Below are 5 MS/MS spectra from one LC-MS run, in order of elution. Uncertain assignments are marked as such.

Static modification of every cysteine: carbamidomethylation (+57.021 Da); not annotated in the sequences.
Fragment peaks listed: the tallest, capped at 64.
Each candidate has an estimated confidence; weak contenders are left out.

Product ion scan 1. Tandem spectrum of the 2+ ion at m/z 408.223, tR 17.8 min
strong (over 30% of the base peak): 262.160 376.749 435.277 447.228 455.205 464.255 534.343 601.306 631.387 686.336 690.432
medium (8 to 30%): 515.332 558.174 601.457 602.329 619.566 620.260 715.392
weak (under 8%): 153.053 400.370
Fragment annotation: -
Proposed peptides: no reliable match
Neutral mass: 814.431 Da

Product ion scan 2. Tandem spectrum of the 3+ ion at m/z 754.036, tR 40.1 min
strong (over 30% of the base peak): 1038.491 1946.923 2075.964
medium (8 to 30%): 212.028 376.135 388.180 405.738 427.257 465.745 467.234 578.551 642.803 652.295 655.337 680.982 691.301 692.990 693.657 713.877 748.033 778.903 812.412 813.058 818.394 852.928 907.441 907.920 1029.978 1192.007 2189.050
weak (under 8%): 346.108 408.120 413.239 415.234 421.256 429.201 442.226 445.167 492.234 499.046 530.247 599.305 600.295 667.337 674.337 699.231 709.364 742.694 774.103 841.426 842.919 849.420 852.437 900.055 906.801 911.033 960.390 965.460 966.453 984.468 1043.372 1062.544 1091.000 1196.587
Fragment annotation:
405.738 y7^2+
713.877 y12^2+
1946.923 y16
2075.964 y17 +E
1038.491 y17^2+
2189.050 y18 +L
429.201 b4
467.234 y4-NH3
842.919 y14-H2O^2+
907.441 y15-H2O^2+
965.460 y16-NH3^2+
1029.978 y17-NH3^2+
652.295 b11-H2O^2+
984.468 b17-NH3^2+
748.033 prec-H2O^3+
Proposed peptides:
1. ALEDEFETERTEIVNAHTR (0.55)
Neutral mass: 2259.086 Da

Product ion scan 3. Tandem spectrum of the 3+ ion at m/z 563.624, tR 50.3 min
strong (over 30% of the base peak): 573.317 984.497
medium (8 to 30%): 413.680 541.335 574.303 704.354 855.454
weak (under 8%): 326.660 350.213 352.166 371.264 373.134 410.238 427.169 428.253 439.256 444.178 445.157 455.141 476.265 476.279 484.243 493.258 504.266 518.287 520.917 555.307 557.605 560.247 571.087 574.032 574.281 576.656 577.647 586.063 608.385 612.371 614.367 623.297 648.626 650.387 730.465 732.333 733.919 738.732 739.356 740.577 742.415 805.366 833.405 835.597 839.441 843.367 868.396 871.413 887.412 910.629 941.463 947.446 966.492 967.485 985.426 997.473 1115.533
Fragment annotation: -
Proposed peptides: no peptide assigned
Neutral mass: 1687.850 Da

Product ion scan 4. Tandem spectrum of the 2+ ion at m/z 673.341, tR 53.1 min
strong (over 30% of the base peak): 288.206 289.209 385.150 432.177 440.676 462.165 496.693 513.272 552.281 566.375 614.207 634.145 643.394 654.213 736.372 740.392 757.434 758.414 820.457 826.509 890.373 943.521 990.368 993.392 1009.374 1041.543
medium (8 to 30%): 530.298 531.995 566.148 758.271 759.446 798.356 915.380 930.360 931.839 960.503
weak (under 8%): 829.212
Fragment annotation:
288.206 y2 +IR
643.394 y5 +LQN
757.434 y6 +N
943.521 y7 +W
552.281 y8^2+ +C
Proposed peptides:
1. EICWNLQNIR (0.95)
Modified residues: only the fixed ones
Chemical formula: C58H92N18O17S
Neutral mass: 1344.667 Da

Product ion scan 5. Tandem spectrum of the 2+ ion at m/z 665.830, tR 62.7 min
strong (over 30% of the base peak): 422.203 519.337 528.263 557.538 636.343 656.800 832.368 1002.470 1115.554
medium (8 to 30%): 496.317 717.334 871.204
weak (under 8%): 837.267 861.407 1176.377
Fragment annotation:
717.334 y5
832.368 y6 +D
1002.470 y8 +GL
1115.554 y9 +L
422.203 y3-NH3
Proposed peptides:
1. SQLGLDMFTYR (0.90)
Modified residues: none
Chemical formula: C59H91N15O18S
Protein: Probable acetate kinase (CHLRE_17g709850v5, A0A2K3CPG8)
Neutral mass: 1329.645 Da

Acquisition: Proteolysis was carried out with trypsin. MS used: Q Exactive.